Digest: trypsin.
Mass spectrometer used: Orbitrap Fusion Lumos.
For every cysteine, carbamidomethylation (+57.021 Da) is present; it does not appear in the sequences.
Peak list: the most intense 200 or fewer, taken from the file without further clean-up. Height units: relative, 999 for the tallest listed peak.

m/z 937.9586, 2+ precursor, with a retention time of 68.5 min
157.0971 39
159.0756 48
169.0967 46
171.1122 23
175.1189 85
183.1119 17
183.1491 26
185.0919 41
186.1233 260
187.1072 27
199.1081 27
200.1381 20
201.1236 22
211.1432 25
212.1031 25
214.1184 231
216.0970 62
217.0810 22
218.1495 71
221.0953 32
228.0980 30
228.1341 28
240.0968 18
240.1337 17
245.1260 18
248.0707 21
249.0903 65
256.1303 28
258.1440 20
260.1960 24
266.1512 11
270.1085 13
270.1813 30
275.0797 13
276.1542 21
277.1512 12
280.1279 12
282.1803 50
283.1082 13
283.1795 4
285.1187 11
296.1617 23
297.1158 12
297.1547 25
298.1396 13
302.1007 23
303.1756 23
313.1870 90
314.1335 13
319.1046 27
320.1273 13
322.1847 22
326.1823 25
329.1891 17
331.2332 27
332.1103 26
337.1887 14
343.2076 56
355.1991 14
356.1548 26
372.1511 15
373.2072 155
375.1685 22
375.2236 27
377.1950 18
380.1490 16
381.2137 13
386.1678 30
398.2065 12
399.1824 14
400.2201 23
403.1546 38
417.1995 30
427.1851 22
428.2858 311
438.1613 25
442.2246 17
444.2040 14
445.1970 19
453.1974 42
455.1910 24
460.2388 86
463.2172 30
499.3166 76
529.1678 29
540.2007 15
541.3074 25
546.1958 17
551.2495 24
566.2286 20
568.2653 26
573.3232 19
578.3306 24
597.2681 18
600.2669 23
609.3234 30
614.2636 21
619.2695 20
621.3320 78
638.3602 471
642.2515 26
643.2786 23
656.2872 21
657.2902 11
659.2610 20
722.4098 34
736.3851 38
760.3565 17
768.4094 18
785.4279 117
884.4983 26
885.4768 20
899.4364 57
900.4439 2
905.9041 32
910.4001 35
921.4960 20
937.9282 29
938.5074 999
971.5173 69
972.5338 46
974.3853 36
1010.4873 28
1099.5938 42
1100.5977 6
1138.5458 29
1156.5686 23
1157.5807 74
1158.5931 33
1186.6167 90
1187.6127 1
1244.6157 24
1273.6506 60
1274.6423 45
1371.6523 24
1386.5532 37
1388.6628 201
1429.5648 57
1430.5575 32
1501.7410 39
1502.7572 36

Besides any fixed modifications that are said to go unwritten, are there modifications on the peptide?
None to report.

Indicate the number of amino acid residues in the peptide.
18 amino acid residues.

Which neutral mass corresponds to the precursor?
1873.903 Da, found by subtracting 1.00728 from the m/z and multiplying the difference by 2.

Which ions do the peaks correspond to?
b2 = 159.0756 | y1 = 175.1189 | b3-18 = 228.0980 | int(PPT) = 296.1617 | y3-17 = 326.1823 | y3 = 343.2076 | b4-18 = 356.1548 | int(ASQL) = 400.2201 | int(SQLD) = 444.2040 | y5 = 541.3074 | y6-17 = 621.3320 | y6 = 638.3602 | y7-17 = 768.4094 | y7 = 785.4279 | y8 = 884.4983 | y9 = 971.5173 | y10 = 1099.5938 | y10 13C = 1100.5977 | y11 = 1186.6167 | y11 13C = 1187.6127 | y12 = 1273.6506 | y13-17 = 1371.6523 | y13 = 1388.6628

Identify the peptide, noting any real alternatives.
SASQLDSSQSVFPPTPAR
Estimated confidence: high
Other possibilities: none

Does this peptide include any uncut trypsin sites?
No missed cleavages.